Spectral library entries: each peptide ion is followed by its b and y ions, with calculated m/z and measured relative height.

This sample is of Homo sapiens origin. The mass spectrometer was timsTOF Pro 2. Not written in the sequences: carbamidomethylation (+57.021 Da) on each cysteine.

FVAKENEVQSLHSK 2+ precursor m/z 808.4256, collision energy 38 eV
234.145 [999] <y2>, 318.181 [807] <b3>, 484.288 [591] <y4>, 571.320 [682] <y5>, 575.319 [641] <b5>, 699.378 [858] <y6>, 818.404 [391] <b7>, 1041.532 [724] <y9>,
1045.531 [450] <b9>, 1170.575 [558] <y10>, 1245.647 [200] <b11>, 1369.707 [150] <y12>

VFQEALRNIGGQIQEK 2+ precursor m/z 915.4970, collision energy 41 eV
504.245 [443] <b4>, 517.298 [999] <y4>, 702.378 [509] <y6>, 759.400 [549] <y7>, 844.468 [384] <b7>, 872.484 [225] <y8>, 1071.595 [450] <b9>, 1128.616 [278] <b10>,
1142.628 [126] <y10>, 1185.637 [490] <b11>, 1426.780 [748] <b13>

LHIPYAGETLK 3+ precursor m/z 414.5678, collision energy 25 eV
361.245 [625] <y3>, 364.234 [999] <b3>, 461.287 [374] <b4>, 547.309 [574] <y5>, 618.346 [690] <y6>, 624.350 [638] <b5>, 695.388 [889] <b6>

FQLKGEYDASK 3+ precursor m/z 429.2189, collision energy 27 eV
276.134 [657] <b2>, 305.182 [678] <y3>, 352.192 [924] <b6^2+>, 449.219 [999] <y8^2+>, 574.335 [766] <b5>, 583.272 [417] <y5>, 703.377 [267] <b6>, 712.315 [759] <y6>,
769.336 [171] <y7>, 897.431 [287] <y8>

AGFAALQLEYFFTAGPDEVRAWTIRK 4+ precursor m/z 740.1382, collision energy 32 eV
276.134 [276] <b3>, 347.171 [108] <b4>, 418.208 [198] <b5>, 515.319 [327] <y8^2+>, 531.293 [372] <b6>, 579.841 [246] <y9^2+>, 637.354 [327] <y10^2+>, 659.351 [399] <b7>,
685.881 [504] <y11^2+>, 703.425 [234] <y5>, 714.391 [999] <y12^2+>, 749.910 [861] <y13^2+>, 772.435 [333] <b8>, 800.434 [849] <y14^2+>, 873.968 [654] <y15^2+>, 901.478 [402] <b9>,
947.502 [324] <y16^2+>, 1029.034 [321] <y17^2+>, 1064.541 [357] <b10>, 1093.555 [333] <y18^2+>, 1150.097 [291] <y19^2+>, 1211.609 [171] <b11>, 1214.126 [252] <y20^2+>, 1358.678 [249] <b12>,
1530.763 [180] <b14>